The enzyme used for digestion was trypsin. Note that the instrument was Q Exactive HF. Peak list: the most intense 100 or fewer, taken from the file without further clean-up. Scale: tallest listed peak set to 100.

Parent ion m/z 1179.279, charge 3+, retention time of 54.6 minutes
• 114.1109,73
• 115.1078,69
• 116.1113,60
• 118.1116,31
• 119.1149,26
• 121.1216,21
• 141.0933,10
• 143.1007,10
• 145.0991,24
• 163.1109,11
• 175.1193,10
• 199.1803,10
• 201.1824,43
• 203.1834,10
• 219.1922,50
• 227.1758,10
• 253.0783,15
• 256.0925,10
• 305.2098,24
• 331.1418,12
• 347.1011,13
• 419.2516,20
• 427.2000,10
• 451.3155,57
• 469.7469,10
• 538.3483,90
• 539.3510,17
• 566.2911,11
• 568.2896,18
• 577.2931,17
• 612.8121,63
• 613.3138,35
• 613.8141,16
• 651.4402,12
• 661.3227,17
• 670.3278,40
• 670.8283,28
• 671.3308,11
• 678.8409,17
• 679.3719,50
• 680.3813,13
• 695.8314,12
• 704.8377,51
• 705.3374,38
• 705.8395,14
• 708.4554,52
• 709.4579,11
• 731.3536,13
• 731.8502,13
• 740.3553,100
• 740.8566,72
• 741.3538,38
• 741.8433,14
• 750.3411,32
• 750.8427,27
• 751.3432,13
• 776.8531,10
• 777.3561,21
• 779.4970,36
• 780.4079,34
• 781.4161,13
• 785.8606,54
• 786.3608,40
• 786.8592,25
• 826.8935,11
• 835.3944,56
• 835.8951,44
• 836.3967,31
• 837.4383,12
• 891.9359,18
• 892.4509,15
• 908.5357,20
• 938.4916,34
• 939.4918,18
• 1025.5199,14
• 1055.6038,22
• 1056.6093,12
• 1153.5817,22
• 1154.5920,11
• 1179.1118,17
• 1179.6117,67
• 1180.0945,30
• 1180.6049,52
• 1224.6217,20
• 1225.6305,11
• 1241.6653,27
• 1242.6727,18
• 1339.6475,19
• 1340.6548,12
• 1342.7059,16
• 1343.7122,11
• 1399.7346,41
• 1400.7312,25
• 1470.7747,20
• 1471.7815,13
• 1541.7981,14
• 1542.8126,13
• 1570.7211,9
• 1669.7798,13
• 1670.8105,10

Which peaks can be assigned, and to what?
451.32 is y1 +K[iTRAQ8plex], 538.35 is y2 +S, 651.44 is y3 +I, 708.46 is y4 +G, 779.50 is y5 +A, 908.54 is y6 +E, 1055.60 is y7 +F, 1241.67 is y9 +GE, 1342.71 is y10 +T, 1399.73 is y11 +G, 1470.77 is y12 +A, 1541.80 is y13 +A, 419.25 is b1 +[iTRAQ8plex]-N, 566.29 is b2 +M[Oxidation], 679.37 is b3 +I, 837.44 is b5 +TG, 938.49 is b6 +T, 1025.52 is b7 +S, 1153.58 is b8 +Q, 1224.62 is b9 +A, 1339.65 is b10 +D, 1570.72 is b12 +C[Carbamidomethyl]A, 1669.78 is b13 +V, 199.18 is int. LI-CO, 227.18 is int. LI, 331.14 is int. C[Carbamidomethyl]AV, 347.10 is int. ADC[Carbamidomethyl], 305.21 is intact tag, 114.11 is tag reporter, 115.11 is tag reporter, 116.11 is tag reporter, 118.11 is tag reporter, 119.11 is tag reporter, 121.12 is tag reporter, 539.35 is y2 isotope, 680.38 is b3 isotope, 709.46 is y4 isotope, 939.49 is b6 isotope, 1056.61 is y7 isotope, 1154.59 is b8 isotope, 1225.63 is b9 isotope, 1242.67 is y9 isotope, 1340.65 is b10 isotope, 1343.71 is y10 isotope, 1400.73 is y11 isotope, 1471.78 is y12 isotope, 1542.81 is y13 isotope

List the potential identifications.
1. [iTRAQ8plex]-NM[Oxidation]ITGTSQADC[Carbamidomethyl]AVLIVAAGTGEFEAGISK[iTRAQ8plex]: 99%